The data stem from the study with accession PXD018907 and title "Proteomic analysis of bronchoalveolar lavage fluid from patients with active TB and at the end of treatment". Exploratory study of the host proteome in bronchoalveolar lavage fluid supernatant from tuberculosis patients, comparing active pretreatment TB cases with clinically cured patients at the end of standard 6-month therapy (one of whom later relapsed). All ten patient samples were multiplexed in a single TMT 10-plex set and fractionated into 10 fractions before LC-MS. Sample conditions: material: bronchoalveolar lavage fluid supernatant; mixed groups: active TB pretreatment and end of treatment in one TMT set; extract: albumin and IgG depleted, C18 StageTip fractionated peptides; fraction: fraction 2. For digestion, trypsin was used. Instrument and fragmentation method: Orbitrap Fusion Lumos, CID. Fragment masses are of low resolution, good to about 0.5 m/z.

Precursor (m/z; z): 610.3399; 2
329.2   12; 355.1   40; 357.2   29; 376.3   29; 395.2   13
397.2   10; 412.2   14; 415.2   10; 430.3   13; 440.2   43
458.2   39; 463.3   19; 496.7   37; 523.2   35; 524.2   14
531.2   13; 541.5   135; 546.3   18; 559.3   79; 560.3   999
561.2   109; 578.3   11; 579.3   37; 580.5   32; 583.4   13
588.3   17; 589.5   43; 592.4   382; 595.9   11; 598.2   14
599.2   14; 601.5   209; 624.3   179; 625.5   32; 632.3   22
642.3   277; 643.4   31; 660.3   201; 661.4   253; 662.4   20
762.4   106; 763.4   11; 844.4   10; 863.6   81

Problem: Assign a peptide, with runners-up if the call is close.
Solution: AGVETTTPSK(+229.16)
Est. probability: 0.99

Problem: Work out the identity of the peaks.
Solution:
| m/z | ion |
|---|---|
| 376.3 | y1 |
| 560.3 | y3 |
| 661.4 | y4 |
| 762.4 | y5 |
| 863.6 | y6 |
| 496.7 | y7++ |
| 357.2 | b4 |
| 458.2 | b5 |
| 559.3 | b6 |
| 660.3 | b7 |
| 440.2 | b5-H2O |
| 642.3 | b7-H2O |
| 632.3 | a7 |
| 601.5 | p-H2O++ |
| 561.2 | y3 isotope |
| 662.4 | y4 isotope |
| 763.4 | y5 isotope |

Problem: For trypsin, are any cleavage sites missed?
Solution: Missed sites: 0.

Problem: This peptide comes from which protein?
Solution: Immunoglobulin lambda constant 2 (IGLC2, P0DOY2), residues 51 to 60 (not unique: other genes encoding it, 1).

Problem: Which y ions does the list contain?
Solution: y1, y3, y4, y5, y6 and y7.

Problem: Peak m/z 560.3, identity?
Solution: The peak at m/z 560.3 is the ion y3, which here means the last 3 residues (PSK), charge 1+.